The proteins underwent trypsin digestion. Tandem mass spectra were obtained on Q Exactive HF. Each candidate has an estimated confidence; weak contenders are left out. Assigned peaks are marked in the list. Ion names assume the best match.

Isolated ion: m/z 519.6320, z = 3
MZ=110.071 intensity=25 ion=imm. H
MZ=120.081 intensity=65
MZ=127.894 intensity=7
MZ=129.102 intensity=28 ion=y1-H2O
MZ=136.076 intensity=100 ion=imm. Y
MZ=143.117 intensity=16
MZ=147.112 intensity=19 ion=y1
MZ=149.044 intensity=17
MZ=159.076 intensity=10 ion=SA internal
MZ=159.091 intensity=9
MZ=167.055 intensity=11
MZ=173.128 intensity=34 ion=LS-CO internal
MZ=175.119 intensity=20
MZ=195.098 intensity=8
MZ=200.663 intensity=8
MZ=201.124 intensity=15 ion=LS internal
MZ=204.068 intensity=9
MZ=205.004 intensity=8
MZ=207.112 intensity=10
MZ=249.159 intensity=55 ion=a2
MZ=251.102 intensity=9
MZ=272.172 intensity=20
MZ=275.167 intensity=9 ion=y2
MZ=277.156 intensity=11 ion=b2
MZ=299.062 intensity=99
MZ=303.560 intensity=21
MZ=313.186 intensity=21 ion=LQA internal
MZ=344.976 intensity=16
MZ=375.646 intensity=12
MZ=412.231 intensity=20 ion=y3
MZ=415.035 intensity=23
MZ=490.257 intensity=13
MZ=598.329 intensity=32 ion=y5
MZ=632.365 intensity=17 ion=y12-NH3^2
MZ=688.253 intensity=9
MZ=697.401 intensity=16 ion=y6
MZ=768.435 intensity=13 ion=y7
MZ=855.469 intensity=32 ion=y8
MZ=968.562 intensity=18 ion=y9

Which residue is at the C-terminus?
Lysine, written K.

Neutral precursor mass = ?
That works out to 1555.874 Da: (m/z − 1.00728) × 3.

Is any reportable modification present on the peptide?
No.

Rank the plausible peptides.
YLQALLSAVSVHQK
Chance of being right: 0.99

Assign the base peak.
m/z 136.076 is labelled imm. Y, which refers to the immonium ion of tyrosine.

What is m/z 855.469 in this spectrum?
The ion observed at m/z 855.469 is y8. It represents the last 8 residues (SAVSVHQK), charge 1+.